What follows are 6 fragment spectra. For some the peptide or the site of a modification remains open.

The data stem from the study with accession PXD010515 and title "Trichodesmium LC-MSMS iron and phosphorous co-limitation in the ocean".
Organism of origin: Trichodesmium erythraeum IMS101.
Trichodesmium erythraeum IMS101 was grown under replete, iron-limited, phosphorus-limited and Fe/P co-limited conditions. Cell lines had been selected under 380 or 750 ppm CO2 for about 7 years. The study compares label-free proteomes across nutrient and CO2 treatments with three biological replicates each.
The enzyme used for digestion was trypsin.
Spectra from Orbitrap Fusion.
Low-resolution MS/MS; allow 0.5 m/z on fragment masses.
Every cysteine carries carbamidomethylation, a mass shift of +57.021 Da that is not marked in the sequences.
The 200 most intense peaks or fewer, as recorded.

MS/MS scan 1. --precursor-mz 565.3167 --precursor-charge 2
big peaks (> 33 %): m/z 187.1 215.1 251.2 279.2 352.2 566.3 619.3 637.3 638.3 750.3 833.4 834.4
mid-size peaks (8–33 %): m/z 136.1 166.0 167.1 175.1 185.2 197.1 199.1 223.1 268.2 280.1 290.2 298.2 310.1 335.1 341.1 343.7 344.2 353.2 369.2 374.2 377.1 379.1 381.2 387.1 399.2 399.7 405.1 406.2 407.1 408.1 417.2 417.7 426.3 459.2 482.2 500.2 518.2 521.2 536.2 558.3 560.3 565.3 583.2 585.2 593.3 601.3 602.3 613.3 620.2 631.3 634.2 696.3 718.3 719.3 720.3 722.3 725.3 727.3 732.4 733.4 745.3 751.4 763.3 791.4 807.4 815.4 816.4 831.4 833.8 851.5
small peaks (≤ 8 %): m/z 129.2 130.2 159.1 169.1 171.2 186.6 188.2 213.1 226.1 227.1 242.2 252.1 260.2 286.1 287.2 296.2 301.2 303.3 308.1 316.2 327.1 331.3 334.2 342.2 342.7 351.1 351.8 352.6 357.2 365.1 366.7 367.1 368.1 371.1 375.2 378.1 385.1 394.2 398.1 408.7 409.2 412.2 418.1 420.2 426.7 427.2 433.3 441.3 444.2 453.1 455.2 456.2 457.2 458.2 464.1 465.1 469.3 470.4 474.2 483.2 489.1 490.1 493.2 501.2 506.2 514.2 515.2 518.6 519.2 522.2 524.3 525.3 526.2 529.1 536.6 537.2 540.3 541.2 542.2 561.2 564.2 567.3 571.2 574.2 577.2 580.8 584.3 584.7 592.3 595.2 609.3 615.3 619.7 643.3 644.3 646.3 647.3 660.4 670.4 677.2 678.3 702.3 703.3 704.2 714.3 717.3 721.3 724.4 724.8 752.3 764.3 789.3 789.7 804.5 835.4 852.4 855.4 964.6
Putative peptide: no confident match

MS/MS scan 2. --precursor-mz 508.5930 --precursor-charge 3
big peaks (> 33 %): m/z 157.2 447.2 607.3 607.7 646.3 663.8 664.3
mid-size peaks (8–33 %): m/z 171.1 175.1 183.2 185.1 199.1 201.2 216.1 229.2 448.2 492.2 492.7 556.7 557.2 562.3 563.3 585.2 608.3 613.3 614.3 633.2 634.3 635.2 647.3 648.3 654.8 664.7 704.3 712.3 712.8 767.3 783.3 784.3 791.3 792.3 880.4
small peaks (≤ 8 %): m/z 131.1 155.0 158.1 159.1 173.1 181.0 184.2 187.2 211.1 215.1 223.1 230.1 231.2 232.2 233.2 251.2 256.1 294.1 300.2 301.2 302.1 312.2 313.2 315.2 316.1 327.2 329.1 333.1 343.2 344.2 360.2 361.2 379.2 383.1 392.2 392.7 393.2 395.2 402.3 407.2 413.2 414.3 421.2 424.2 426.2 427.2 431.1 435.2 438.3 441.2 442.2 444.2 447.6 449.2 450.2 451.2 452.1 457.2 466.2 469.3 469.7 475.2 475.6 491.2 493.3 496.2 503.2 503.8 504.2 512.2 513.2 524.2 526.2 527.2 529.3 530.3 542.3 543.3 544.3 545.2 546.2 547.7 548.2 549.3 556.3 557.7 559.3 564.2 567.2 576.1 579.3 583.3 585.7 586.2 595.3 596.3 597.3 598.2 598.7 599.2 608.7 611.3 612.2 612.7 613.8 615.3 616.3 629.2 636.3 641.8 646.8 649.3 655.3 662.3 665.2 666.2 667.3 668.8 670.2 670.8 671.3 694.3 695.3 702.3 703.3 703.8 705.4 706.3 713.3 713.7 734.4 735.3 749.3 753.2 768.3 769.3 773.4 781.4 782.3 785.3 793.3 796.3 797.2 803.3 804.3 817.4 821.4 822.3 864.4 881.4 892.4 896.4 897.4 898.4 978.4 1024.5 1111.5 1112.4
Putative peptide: AIDLSQLHPVCDR
Conf.: 0.90
Not ruled out: n/a
Fragment annotation:
175.1: y1
549.3: y4
646.3: y5
783.3: y6
896.4: y7
1024.5: y8
1111.5: y9
556.7: y9++
613.3: y10++
447.2: y11+++
185.1: b2
300.2: b3
413.2: b4
157.2: a2 or y1-H2O
784.3: y6 13C

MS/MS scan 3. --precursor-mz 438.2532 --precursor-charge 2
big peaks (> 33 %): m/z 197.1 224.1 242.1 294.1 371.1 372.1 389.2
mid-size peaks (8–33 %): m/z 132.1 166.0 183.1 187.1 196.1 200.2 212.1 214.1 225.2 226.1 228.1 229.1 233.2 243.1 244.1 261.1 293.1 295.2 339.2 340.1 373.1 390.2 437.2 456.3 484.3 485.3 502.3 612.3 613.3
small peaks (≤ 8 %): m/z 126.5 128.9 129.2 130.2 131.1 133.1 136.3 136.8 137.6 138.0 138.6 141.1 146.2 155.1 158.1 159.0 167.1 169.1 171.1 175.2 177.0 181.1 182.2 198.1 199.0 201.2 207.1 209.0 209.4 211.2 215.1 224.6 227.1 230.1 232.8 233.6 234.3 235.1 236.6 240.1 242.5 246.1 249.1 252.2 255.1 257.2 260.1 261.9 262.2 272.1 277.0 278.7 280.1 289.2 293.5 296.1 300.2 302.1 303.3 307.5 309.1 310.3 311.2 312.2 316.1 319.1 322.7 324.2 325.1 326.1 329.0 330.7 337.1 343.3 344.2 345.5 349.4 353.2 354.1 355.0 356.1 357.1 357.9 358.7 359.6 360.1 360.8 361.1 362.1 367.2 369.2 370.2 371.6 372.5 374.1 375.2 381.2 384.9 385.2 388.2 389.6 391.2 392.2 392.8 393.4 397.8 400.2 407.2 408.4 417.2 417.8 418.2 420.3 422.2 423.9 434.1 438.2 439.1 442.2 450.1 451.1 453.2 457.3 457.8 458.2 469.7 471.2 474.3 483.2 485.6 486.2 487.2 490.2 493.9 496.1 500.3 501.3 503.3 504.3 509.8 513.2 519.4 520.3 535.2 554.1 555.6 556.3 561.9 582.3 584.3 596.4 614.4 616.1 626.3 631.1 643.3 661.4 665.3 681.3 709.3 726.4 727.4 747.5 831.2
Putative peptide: QLFLQNL
Conf.: 0.75
Not ruled out: something unlisted, probability 0.25
Fragment annotation:
132.1: y1
246.1: y2
242.1: b2
389.2: b3
502.3: b4
228.1: y2-H2O
229.1: y2-NH3
224.1: b2-H2O
371.1: b3-H2O
484.3: b4-H2O
612.3: b5-H2O
613.3: b5-NH3
214.1: a2
503.3: b4 13C
614.4: b5-NH3 13C

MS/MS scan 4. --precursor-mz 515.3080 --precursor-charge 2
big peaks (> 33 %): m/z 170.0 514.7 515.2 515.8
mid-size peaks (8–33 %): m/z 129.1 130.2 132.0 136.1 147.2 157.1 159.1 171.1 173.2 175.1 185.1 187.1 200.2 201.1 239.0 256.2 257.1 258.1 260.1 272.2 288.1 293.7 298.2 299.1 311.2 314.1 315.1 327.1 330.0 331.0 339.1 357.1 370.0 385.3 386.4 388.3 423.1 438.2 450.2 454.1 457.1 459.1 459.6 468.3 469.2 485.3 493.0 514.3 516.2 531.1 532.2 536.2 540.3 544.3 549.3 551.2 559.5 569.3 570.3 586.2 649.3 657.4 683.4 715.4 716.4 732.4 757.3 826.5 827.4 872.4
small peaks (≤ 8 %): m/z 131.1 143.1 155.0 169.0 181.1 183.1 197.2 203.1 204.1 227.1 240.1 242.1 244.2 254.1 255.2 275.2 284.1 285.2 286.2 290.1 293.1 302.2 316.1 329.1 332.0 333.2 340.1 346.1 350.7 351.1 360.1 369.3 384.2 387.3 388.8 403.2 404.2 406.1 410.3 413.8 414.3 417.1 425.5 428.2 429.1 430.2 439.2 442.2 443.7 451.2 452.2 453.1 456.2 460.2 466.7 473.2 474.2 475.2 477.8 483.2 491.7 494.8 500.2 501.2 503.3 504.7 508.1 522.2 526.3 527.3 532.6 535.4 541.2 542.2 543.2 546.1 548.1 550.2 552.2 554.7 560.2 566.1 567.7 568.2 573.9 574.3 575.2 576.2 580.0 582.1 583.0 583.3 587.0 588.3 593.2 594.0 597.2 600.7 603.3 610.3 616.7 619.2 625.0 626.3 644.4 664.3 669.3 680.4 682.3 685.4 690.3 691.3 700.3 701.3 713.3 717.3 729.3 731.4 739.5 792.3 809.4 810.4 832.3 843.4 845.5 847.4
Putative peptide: WQAIATVIK
Conf.: 0.80
Not ruled out: something unlisted, probability 0.20
Fragment annotation:
147.2: y1
260.1: y2
644.4: y6
715.4: y7
315.1: b2
129.1: y1-H2O

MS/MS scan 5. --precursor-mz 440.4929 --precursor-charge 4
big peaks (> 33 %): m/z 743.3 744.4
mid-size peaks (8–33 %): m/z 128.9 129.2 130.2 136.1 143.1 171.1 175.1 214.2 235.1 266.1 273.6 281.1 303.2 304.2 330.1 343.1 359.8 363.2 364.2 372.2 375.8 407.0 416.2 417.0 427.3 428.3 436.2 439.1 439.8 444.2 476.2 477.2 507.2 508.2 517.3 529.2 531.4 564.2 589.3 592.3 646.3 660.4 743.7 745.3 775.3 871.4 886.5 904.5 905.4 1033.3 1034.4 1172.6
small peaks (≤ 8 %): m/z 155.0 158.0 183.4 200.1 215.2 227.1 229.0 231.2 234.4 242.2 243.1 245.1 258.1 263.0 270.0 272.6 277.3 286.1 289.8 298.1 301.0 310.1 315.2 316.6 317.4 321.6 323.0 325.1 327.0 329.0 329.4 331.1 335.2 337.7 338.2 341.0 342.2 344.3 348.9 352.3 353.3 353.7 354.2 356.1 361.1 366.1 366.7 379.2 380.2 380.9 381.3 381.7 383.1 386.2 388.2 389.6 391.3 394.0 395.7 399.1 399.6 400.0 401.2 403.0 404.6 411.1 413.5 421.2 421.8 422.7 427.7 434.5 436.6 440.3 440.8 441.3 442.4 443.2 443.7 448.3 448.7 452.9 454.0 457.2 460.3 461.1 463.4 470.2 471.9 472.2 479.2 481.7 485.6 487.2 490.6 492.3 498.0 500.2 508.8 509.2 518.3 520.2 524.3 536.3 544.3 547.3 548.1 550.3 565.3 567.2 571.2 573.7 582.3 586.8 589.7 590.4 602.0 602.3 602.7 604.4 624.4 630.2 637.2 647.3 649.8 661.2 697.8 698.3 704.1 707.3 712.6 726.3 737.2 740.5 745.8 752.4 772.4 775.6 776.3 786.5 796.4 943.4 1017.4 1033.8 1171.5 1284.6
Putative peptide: none found

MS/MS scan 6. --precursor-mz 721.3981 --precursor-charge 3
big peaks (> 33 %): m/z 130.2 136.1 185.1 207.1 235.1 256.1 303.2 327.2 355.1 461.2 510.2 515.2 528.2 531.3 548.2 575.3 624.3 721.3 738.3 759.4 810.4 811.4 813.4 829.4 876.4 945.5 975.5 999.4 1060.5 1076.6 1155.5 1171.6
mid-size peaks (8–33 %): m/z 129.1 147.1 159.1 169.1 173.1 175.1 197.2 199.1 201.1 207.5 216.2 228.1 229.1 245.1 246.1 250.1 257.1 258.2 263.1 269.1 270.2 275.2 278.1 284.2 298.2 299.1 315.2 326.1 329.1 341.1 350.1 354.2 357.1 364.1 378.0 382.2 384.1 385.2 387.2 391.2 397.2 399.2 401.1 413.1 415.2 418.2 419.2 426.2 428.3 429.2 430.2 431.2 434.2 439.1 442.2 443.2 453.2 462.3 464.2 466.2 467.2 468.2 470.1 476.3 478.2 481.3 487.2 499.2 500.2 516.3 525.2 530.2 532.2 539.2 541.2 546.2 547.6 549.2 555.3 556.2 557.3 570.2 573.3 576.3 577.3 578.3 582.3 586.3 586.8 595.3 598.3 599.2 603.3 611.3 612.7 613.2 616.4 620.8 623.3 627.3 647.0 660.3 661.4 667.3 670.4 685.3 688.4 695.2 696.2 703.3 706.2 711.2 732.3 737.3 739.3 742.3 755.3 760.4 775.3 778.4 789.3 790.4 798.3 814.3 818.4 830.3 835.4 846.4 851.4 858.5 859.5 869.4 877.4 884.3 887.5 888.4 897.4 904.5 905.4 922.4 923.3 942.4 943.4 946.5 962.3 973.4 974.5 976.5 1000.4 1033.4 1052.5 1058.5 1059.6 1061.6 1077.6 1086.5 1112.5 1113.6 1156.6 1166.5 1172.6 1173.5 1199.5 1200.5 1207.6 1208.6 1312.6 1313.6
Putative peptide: RLPTNLDYLSISTLSLEAR
Conf.: 0.95
Not ruled out: n/a
Fragment annotation:
175.1: y1
246.1: y2
575.3: y5
688.4: y6
789.3: y7
876.4: y8
1076.6: y10
595.3: y11++
270.2: b2
468.2: b4
582.3: b5
810.4: b7
973.4: b8
1086.5: b9
738.3: b13++
136.1: imm Y
576.3: y5 13C
811.4: b7 13C
877.4: y8 13C
1077.6: y10 13C